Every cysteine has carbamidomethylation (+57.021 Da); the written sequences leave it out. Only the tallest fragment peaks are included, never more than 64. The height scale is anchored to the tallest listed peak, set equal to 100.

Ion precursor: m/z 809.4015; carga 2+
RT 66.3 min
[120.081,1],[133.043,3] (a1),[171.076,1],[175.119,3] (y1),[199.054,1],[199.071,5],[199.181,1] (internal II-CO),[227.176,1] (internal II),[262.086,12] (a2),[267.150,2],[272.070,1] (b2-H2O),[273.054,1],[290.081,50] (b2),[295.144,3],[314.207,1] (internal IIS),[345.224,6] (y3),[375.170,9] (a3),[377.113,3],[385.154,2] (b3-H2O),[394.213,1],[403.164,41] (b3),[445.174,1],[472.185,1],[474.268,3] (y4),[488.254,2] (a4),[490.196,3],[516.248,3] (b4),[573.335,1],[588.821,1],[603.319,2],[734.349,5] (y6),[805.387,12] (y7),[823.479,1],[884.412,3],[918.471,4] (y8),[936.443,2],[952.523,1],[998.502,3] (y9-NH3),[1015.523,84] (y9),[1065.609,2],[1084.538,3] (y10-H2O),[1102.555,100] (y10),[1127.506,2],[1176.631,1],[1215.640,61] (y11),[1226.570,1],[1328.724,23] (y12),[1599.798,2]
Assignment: CEIISPIAMEEGLR, 0.99
Mods: only the fixed ones | Molecular formula: C68H116N18O23S2 | Explained intensity: 91% | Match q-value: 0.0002 | Cleavage: one end was not made by the enzyme

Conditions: The protease used was trypsin. The instrument in this experiment was Orbitrap Exploris 480.